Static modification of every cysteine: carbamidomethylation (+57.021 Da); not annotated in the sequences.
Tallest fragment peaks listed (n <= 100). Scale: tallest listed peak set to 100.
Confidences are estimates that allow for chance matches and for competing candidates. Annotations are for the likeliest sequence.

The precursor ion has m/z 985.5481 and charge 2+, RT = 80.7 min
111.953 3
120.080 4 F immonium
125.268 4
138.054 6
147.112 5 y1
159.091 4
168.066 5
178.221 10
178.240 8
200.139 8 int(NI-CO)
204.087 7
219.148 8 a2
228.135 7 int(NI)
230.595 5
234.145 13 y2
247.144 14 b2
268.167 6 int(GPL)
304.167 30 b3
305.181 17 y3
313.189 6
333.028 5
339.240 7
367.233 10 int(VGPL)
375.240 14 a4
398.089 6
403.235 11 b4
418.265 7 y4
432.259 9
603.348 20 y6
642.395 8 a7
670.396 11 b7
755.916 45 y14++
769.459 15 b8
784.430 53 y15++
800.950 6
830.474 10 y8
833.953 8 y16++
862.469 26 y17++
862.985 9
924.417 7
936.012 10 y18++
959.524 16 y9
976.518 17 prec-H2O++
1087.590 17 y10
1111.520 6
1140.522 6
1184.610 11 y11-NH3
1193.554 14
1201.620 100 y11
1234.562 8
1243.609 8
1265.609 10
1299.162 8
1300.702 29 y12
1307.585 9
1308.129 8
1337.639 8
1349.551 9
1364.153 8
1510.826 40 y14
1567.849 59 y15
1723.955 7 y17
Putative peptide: VFGVGPLVNQENINALASK
Confidence in the match: high
Next best: n/a
Mods: none; Chemical formula: C88H144N24O27; Theoretical neutral mass: 1969.0633 Da; Matched intensity: 76%; Bonds covered: 15 of 18; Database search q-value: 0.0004; Observed mass: 1969.082 Da

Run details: The sample was digested using trypsin. How were the spectra acquired? On Orbitrap Fusion Lumos, using HCD.